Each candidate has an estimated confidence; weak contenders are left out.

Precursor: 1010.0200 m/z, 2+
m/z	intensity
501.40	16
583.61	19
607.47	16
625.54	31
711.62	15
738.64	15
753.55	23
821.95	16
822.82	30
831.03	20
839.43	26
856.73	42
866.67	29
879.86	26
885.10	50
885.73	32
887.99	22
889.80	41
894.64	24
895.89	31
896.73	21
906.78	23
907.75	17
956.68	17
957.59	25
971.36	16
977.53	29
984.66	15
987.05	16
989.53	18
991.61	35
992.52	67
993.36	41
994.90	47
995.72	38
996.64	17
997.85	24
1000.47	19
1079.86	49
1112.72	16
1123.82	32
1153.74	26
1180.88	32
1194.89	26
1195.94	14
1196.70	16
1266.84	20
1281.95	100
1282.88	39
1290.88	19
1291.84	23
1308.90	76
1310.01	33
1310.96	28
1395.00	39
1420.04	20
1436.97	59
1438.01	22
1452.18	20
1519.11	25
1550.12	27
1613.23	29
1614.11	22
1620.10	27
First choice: SYGPYGITTGQFFVTPVGK, 99%
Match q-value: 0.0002
Measured neutral mass: 2018.025 Da
Residues whose order the peaks leave open: S1-Y2, P4-G6, G10-Q11, F12-V14, P16-K19
Peaks accounted for: 501.40 y5 | 583.61 y6-NH3 | 607.47 b6-H2O | 625.54 b6 | 738.64 b7 | 856.73 y16++ | 885.10 y17++ | 894.64 y8 | 1079.86 y10 | 1180.88 y11 | 1281.95 y12 | 1282.88 y12 13C | 1395.00 y13 | 1620.10 b15

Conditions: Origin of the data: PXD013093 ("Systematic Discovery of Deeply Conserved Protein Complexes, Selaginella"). Sample source (organism): Selaginella moellendorffii. Recorded for this sample: run type: fraction series; material: green tissue; extract: native protein extract, size exclusion chromatography; fraction: SEC fraction 05. The digesting enzyme was trypsin. Measurements were performed with Orbitrap Fusion Lumos as the instrument. Fragment m/z values are accurate only to about 0.5.